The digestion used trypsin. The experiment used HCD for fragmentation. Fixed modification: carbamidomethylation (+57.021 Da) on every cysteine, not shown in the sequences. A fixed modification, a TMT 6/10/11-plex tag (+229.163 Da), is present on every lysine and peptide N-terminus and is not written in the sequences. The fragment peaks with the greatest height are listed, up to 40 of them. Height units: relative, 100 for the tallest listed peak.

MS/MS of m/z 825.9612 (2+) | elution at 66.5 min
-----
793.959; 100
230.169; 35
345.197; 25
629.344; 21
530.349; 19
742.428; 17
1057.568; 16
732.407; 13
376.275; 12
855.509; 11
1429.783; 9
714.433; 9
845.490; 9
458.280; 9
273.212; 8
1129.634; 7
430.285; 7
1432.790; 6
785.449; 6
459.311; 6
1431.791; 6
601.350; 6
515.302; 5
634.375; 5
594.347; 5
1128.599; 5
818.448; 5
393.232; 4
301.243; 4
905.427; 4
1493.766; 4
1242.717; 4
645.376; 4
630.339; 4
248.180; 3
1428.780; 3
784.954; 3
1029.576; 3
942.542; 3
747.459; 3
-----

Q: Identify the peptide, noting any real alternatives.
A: DIGNIISDAM[+15.9949]K (0.99)

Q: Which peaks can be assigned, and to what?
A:
  230.169 cleaved tag
  345.197 b1
  376.275 y1
  430.285 a2
  458.280 b2
  459.311 y2-CH4SO
  515.302 b3
  530.349 y3-CH4SO
  594.347 y3
  601.350 a4
  629.344 b4
  645.376 y4-CH4SO
  714.433 a5
  732.407 y5-CH4SO
  742.428 b5
  793.959 parent-CH4SO²⁺
  845.490 y6-CH4SO
  855.509 b6
  942.542 b7
  1029.576 a8
  1057.568 b8
  1128.599 b9
  1129.634 y9-CH4SO
  1242.717 y10-CH4SO

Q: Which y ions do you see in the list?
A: y1 and y3.